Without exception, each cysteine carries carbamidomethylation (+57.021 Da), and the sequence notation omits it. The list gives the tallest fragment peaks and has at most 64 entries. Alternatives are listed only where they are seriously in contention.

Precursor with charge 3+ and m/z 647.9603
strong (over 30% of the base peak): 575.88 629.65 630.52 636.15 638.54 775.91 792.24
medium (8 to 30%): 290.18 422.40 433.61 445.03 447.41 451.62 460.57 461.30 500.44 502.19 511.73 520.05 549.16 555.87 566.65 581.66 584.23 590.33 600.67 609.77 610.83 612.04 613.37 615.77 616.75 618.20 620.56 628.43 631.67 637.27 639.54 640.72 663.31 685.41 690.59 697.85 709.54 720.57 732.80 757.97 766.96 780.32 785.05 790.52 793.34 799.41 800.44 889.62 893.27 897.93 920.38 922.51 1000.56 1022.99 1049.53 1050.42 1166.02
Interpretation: EHEEALALEQENADDTK
ID confidence: confident
Mods: none | Formula: C79H124N22O35 | Theoretical neutral mass: 1940.8599 Da | Precursor mass error: -0.4 ppm | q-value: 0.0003 | Neutral mass: 1940.859 Da | Order not shown by the fragments: E1-E4, A5-A7, D15-K17
Fragment matches: 447.41: b8(2+), 511.73: b9(2+), 549.16: y5, 575.88: b10(2+), 581.66: y10(2+), 663.31: y6, 709.54: y13(2+), 732.80: b13(2+), 780.32: b7, 790.52: b14(2+), 792.24: y7, 793.34: y7 13C, 893.27: b8, 920.38: y8, 1049.53: y9, 1050.42: y9 13C

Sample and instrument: organism=Ceratopteris richardii. Recorded for this sample: run type: fraction series; material: frond extract; extract: native extract, size exclusion chromatography. Protease used: trypsin. The data come from Orbitrap Fusion. Fragments were measured at unit resolution, so match them within 0.5 m/z.